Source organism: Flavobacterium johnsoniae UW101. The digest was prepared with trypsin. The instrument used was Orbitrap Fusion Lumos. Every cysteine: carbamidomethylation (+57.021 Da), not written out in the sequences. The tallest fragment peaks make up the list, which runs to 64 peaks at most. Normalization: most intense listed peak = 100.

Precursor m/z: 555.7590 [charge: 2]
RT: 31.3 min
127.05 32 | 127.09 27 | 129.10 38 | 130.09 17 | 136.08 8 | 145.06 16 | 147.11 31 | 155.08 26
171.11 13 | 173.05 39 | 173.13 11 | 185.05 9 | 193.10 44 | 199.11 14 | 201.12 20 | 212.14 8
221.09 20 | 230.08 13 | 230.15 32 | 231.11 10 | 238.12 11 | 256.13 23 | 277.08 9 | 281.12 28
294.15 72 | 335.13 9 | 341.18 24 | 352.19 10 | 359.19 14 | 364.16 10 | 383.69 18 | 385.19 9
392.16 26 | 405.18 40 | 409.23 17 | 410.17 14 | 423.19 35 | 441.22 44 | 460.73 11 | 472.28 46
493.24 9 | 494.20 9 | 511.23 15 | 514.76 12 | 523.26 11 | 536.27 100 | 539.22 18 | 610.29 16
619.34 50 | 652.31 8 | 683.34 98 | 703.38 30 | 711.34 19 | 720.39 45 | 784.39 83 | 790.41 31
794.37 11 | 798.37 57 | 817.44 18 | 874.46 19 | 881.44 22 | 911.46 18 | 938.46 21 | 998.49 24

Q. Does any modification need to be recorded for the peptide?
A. Yes, namely oxidation on M9.

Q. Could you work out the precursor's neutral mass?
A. By the relation M = (m/z − 1.00728) × 2, M is 1109.503 Da.

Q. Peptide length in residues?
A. 10 amino acid residues.

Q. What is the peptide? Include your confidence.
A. GDGPTFLEM(ox)K 0.99

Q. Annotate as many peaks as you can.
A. 147.11 [y1]; 294.15 [y2]; 423.19 [y3]; 536.27 [y4]; 683.34 [y5]; 784.39 [y6]; 881.44 [y7]; 441.22 [y7^2+]; 938.46 [y8]; 173.05 [b2]; 230.08 [b3]; 129.10 [y1-H2O]; 130.09 [y1-NH3]; 230.15 [y2-CH4SO]; 359.19 [y3-CH4SO]; 405.18 [y3-H2O]; 472.28 [y4-CH4SO]; 619.34 [y5-CH4SO]; 720.39 [y6-CH4SO]; 383.69 [y6-H2O^2+]; 817.44 [y7-CH4SO]; 409.23 [y7-CH4SO^2+]; 874.46 [y8-CH4SO]; 460.73 [y8-H2O^2+]; 410.17 [b5-H2O]; 145.06 [a2]; 127.09 [internal GP-CO]; 155.08 [internal GP]; 171.11 [internal PT-CO]; 199.11 [internal PT]; 238.12 [internal GPT-H2O]; 256.13 [internal GPT]; 277.08 [internal EM(ox)]
Apparently also in the isolation window: ISISTSGGSFR/2 at m/z 556.29, with 201.12 [b2]; 523.26 [y5]; 610.29 [y6]; 711.34 [y7]; 798.37 [y8]; 911.46 [y9]; 998.49 [y10]